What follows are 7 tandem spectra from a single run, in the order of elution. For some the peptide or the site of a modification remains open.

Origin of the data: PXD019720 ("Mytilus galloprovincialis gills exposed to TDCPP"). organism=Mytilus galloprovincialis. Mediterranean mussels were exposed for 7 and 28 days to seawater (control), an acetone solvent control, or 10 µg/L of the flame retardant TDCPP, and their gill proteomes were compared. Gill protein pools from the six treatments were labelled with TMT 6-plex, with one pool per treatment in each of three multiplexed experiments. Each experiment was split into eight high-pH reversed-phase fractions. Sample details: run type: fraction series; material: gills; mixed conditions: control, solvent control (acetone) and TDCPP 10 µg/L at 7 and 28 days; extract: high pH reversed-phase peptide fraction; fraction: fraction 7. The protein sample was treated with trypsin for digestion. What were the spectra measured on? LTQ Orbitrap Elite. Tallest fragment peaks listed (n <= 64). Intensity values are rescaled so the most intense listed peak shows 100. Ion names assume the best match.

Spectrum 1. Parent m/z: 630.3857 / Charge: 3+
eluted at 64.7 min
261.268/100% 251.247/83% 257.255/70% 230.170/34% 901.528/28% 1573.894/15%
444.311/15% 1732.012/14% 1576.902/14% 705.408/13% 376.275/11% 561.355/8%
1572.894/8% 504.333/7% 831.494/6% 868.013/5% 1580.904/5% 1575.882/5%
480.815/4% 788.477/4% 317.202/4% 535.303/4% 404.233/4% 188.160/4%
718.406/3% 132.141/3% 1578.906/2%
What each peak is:
376.275 → y1
504.333 → y2
705.408 → y4
901.528 → y6
317.202 → b1
404.233 → b2
230.170 → intact tag
Assignment: (+229.16)-SSGGK(+229.16)LPVSNQK(+229.16), strong

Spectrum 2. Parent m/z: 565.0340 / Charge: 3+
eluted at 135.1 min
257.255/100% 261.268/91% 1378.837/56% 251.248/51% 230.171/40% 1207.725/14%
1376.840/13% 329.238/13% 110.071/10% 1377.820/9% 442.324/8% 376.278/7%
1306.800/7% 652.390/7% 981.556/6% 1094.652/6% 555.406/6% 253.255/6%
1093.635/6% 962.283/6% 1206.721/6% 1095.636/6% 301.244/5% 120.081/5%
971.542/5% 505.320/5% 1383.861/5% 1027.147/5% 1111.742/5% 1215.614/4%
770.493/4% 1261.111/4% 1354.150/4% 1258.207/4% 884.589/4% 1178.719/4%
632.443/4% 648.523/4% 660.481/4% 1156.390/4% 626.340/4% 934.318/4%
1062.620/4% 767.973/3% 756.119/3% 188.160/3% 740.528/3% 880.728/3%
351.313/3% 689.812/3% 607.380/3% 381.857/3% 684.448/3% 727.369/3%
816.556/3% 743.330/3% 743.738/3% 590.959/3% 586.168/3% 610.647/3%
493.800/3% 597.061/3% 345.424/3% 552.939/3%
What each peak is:
376.278 → y1
505.320 → y2
652.390 → y3
329.238 → b1
442.324 → b2
555.406 → b3
684.448 → b4
301.244 → a1
120.081 → immonium F
230.171 → intact tag
Assignment: (+229.16)-VLLEK(+229.16)FEK(+229.16), strong

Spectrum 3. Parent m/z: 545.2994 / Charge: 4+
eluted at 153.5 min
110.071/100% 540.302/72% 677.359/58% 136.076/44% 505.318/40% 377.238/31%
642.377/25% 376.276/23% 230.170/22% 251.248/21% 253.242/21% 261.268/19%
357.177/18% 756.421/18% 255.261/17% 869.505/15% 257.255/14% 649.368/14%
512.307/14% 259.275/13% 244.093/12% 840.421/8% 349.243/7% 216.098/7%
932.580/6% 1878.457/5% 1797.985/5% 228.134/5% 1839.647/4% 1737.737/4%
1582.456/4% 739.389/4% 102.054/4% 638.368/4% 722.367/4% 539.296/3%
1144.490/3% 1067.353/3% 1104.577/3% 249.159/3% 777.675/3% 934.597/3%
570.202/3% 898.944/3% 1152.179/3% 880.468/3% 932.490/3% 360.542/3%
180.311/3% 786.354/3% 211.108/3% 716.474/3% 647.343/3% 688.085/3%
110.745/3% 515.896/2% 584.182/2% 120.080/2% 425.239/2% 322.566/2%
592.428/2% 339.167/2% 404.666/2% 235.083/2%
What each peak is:
376.276 → y1
505.318 → y2
642.377 → y3
756.421 → y4
869.505 → y5
377.238 → b1
540.302 → b2
677.359 → b3
840.421 → b4
739.389 → y4-NH3
349.243 → a1
512.307 → a2
649.368 → a3
216.098 → internal-NE-CO
228.134 → internal-LN
244.093 → internal-NE
339.167 → internal-LNE-H2O
357.177 → internal-LNE
102.054 → immonium E
110.071 → immonium H
120.080 → immonium F
136.076 → immonium Y
230.170 → intact tag
Assignment: (+229.16)-FYHYLNEILNHEK(+229.16), very strong

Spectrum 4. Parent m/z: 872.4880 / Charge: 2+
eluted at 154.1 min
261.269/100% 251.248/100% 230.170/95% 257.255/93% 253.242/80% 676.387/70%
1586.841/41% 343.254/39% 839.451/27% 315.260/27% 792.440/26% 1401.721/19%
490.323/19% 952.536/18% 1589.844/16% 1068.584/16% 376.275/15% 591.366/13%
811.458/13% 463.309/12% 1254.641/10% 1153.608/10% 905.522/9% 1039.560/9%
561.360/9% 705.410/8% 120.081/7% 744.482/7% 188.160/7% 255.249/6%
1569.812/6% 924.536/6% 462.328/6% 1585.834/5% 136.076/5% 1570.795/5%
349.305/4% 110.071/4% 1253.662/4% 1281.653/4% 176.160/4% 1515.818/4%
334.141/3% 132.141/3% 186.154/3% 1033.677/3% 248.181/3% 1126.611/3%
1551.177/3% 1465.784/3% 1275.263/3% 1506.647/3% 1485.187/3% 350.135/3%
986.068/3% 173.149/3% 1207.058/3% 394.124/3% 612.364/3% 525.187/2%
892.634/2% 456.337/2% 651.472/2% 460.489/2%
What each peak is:
376.275 → y1
463.309 → y2
591.366 → y3
705.410 → y4
792.440 → y5
905.522 → y6
1068.584 → y7
1401.721 → y10
343.254 → b1
490.323 → b2
561.360 → b3
676.387 → b4
839.451 → b5
952.536 → b6
1039.560 → b7
1153.608 → b8
315.260 → a1
462.328 → a2
811.458 → a5
924.536 → a6
334.141 → internal-FAD
350.135 → internal-ADY
120.081 → immonium F
136.076 → immonium Y
230.170 → intact tag
Assignment: (+229.16)-LFADYLSNQSK(+229.16), very strong

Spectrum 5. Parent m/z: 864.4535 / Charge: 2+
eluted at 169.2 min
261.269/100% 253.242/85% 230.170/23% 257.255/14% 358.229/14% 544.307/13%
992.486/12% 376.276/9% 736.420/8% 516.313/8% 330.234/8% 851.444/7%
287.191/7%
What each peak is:
376.276 → y1
736.420 → y4
851.444 → y5
287.191 → b1
358.229 → b2
544.307 → b3
992.486 → b6
330.234 → a2
516.313 → a3
230.170 → intact tag
Assignment: (+229.16)-GAWWFDTC(+57.02)VK(+229.16), very strong

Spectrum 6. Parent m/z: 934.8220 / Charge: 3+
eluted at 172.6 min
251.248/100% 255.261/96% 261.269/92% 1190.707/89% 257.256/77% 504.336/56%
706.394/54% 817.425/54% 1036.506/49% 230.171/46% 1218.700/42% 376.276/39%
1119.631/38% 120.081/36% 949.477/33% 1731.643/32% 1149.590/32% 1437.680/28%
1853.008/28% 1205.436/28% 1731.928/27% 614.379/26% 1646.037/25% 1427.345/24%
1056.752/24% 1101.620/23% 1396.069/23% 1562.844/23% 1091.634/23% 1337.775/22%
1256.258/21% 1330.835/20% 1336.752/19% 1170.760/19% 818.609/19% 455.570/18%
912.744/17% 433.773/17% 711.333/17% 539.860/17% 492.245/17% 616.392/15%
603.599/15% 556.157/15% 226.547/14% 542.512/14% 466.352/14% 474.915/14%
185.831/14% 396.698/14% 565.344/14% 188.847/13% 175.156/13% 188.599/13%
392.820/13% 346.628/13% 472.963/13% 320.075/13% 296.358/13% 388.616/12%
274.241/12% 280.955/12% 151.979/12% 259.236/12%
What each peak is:
376.276 → y1
504.336 → y3
706.394 → y5
949.477 → y7
1036.506 → y8
1149.590 → y9
1437.680 → y12
614.379 → b3
1119.631 → b8
1218.700 → b9
817.425 → y6-NH3
1101.620 → b8-H2O
1091.634 → a8
1190.707 → a9
120.081 → immonium F
230.171 → intact tag
Assignment: (+229.16)-RLDSLGFTVFAGC(+57.02)LSDQSDGAK(+229.16), strong

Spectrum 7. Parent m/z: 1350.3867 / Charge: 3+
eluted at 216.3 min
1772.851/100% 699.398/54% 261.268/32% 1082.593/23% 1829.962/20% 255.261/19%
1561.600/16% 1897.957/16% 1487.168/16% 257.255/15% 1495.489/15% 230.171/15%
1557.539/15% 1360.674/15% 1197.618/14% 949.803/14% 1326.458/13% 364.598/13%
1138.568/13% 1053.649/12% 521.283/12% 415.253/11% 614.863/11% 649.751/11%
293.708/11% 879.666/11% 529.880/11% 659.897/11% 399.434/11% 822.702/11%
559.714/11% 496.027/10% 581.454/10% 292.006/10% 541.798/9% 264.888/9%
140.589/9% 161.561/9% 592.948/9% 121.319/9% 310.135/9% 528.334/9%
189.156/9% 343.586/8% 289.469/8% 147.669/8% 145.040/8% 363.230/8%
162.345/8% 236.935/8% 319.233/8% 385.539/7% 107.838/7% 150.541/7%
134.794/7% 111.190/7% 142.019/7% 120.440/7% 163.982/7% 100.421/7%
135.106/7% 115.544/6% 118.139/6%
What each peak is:
1082.593 → y9
541.798 → y9^2
1197.618 → y10
1360.674 → y11
1772.851 → y14
415.253 → b2
528.334 → b3
699.398 → b5
230.171 → intact tag
Assignment: (+229.16)-GQLGNPPPGTIIDTEVTK(+229.16)PEWYDFFLVSQSVR, weak